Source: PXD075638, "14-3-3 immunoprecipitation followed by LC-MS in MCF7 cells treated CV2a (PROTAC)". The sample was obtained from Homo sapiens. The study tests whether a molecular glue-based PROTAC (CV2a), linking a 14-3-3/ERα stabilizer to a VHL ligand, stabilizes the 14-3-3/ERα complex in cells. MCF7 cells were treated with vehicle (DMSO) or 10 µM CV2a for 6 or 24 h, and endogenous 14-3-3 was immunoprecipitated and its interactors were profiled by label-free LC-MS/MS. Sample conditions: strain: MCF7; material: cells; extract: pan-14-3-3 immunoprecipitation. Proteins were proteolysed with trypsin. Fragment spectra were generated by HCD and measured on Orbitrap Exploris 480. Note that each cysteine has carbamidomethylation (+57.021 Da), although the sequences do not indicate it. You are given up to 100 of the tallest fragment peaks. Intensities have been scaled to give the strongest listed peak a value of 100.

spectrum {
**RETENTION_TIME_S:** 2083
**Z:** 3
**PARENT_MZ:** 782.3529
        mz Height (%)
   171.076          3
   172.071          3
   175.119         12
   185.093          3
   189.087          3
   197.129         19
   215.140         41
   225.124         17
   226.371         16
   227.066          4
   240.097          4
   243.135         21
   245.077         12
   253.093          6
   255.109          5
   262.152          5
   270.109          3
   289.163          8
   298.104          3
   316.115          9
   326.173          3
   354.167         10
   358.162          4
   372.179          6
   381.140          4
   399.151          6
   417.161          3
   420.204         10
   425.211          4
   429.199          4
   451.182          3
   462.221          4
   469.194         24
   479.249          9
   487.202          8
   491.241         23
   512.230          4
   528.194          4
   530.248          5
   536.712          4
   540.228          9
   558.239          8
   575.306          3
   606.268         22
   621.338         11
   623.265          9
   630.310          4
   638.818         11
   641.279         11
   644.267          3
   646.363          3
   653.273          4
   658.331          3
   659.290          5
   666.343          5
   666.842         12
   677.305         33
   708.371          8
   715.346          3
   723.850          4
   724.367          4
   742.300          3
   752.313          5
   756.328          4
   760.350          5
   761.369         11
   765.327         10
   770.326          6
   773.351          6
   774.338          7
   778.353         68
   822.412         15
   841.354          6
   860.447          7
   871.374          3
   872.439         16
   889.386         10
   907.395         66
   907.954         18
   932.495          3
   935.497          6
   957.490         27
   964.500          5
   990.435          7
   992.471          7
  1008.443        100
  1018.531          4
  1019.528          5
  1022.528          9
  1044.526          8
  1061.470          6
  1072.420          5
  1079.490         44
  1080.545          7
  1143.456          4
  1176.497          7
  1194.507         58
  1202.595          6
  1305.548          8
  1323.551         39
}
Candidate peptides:
- EMEHNTVCAAGTSPVGEIGEEK (confidence 90%)
PTMs: only the fixed ones; Molecular formula: C95H153N27O38S2; Bond coverage: 8 of 21; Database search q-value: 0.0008; Source protein: Protein SON (SON, P18583); Protein's organism: Homo sapiens
Fragment annotation:
y4	462.221
y9++	479.249
b9++	536.712
y5	575.306
y7	761.369
b7	841.354
y9	957.490
y10	1044.526
b9	1072.420
b10	1143.456
y12	1202.595
Likely interfering peptide: ELEDATETADAMNR (2+), giving y1 175.119, b2 243.135, y2 289.163, b3 372.179, y3 420.204, b4 487.202, y4 491.241, b5 558.239, y5 606.268, b6 659.290, y6 677.305, y7 778.353, b8 889.386, y8 907.395, y9 1008.443, y11 1194.507, y12 1323.551